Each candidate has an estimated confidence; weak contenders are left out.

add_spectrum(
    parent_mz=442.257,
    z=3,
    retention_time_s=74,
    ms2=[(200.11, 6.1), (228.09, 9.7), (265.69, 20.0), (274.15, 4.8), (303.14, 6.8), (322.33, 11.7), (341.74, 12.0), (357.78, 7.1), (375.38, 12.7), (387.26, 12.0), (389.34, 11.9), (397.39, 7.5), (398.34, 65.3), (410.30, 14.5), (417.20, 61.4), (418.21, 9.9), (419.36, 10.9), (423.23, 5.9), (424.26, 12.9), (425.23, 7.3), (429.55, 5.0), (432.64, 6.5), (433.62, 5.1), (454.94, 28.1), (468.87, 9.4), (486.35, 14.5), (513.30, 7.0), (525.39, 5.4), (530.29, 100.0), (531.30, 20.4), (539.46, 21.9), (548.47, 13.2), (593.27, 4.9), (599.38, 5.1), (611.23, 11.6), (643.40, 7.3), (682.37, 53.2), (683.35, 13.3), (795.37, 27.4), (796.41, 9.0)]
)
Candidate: (+26.02)-TALAIDAIINQR
P(correct): 80%
Precursor neutral mass: 1323.749 Da
Labelled peaks:
* 265.69 = y_4++
* 303.14 = y_2
* 322.33 = y_5++
* 341.74 = b_7++
* 357.78 = y_6++
* 389.34 = b_8-H2O++
* 398.34 = b_8++
* 417.20 = y_3
* 418.21 = y_3 isotope
* 454.94 = b_9++
* 513.30 = y_4-NH3
* 530.29 = y_4
* 531.30 = y_4 isotope
* 593.27 = b_6-H2O
* 599.38 = y_11++
* 611.23 = b_6
* 643.40 = y_5
* 682.37 = b_7
* 683.35 = b_7 isotope
* 795.37 = b_8
* 796.41 = b_8 isotope

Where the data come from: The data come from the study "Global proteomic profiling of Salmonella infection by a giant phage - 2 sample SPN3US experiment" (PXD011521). Digestion: trypsin. Which instrument? LTQ Orbitrap Velos. Low-resolution MS/MS; allow 0.5 m/z on fragment masses.